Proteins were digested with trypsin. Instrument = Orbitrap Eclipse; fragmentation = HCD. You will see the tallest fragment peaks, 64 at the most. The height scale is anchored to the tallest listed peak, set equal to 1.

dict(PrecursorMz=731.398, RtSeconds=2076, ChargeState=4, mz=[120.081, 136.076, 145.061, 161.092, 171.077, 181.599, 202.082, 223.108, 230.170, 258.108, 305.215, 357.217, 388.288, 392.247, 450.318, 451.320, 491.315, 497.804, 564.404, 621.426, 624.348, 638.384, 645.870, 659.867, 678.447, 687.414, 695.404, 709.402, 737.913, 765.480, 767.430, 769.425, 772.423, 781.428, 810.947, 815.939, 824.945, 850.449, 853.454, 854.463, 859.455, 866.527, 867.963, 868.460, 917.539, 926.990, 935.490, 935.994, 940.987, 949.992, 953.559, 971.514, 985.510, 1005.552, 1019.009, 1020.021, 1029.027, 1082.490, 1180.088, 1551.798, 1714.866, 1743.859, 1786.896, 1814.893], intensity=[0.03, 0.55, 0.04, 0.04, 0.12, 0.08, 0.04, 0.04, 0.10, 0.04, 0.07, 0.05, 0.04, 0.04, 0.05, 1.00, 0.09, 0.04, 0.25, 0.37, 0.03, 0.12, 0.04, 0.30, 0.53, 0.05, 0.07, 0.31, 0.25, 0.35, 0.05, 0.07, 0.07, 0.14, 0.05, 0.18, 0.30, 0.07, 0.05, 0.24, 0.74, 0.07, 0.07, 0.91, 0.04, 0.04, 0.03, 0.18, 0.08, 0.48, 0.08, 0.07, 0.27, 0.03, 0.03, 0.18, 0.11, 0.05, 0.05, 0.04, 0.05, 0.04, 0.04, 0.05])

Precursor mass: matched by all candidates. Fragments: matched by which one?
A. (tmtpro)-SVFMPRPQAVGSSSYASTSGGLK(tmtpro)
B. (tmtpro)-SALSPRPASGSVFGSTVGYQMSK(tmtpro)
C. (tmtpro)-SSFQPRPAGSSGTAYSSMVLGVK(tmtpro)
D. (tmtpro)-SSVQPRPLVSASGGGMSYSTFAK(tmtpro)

A, sequence (tmtpro)-SVFMPRPQAVGSSSYASTSGGLK(tmtpro). b and y ions that find a matching peak: 22 for A, 4 for B, 2 for C and 2 for D.

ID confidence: 99%
Labelled peaks:
m/z 120.081: imm(F)
m/z 136.076: imm(Y)
m/z 145.061: GS internal
m/z 202.082: SGG internal
m/z 305.215: cleaved tag
m/z 392.247: b1
m/z 451.320: y1
m/z 491.315: b2
m/z 564.404: y2
m/z 621.426: y3
m/z 624.348: b8^2+
m/z 638.384: b3
m/z 659.867: b9^2+
m/z 678.447: y4
m/z 709.402: b10^2+
m/z 737.913: b11^2+
m/z 765.480: y5
m/z 769.425: b4
m/z 772.423: b12-H2O^2+
m/z 781.428: b12^2+
m/z 815.939: b13-H2O^2+
m/z 824.945: b13^2+
m/z 859.455: b14-H2O^2+
m/z 866.527: y6
m/z 868.460: b14^2+
m/z 940.987: b15-H2O^2+
m/z 949.992: b15^2+
m/z 953.559: y7
m/z 985.510: b16^2+
m/z 1005.552: b6-NH3
m/z 1020.021: b17-H2O^2+
m/z 1029.027: b17^2+
m/z 1180.088: b21^2+